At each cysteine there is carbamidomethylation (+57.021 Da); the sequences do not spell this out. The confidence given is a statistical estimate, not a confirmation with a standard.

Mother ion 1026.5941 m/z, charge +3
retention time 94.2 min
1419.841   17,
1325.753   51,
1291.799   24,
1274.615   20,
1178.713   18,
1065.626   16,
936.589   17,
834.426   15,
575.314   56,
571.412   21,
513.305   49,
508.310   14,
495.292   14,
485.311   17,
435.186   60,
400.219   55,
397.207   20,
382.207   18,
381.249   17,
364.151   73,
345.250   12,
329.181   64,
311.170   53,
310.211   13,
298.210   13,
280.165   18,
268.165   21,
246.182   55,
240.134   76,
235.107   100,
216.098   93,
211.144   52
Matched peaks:
216.098  b2
246.182  y2
298.210  int. LAL
311.170  b3-H2O
329.181  b3
345.250  y3
382.207  b4-H2O
400.219  b4
485.311  a5
495.292  b5-H2O
513.305  b5
571.412  y5
936.589  y8
1065.626  y9
1178.713  y10
1291.799  y11
1325.753  b12
1419.841  y12
Rank 1: SQLALVKDVQKDPVHQIIEHIDLLVVK, 99%
PTMs: none
Molecular formula: C140H237N37O40
Calculated monoisotopic mass: 3076.7649 Da
Error: -1.4 ppm
Explained intensity: 52%
Backbone bonds with an ion: 13 of 26
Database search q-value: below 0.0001
Observed mass: 3076.760 Da

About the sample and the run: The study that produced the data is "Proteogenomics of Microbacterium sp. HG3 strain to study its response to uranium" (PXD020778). Species sampled: Microbacterium sp. Recorded for this sample: strain: HG3. Digestion: trypsin. Instrument | Q Exactive HF.